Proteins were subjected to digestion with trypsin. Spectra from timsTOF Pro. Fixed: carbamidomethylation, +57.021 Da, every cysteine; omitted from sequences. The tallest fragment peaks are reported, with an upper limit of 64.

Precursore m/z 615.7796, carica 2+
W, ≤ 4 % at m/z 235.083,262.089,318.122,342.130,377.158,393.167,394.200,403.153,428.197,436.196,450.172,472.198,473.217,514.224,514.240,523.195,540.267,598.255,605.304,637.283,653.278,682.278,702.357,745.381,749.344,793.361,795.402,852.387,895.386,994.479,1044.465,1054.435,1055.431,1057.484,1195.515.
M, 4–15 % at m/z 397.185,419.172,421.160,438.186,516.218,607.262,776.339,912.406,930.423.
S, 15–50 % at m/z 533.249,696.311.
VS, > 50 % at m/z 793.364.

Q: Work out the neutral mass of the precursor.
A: In daltons, 1229.545, from (m/z − 1.00728) × 2.

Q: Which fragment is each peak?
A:
| m/z | ion |
|---|---|
| 436.196 | y3 |
| 533.249 | y4 |
| 696.311 | y5 |
| 793.364 | y6 |
| 397.185 | y6^2+ |
| 930.423 | y7 |
| 1044.465 | y8 |
| 438.186 | b3 |
| 318.122 | y2-17 |
| 419.172 | y3-17 |
| 516.218 | y4-17 |
| 776.339 | y6-17 |
| 912.406 | y7-18 |
| 514.224 | y8-17^2+ |
| 421.160 | b3-17 |
| 607.262 | p-17^2+ |

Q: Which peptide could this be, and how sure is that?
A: {"WNHPYPTCR": "very strong, 99%"}

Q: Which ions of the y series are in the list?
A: y3, y4, y5, y6, y7 and y8.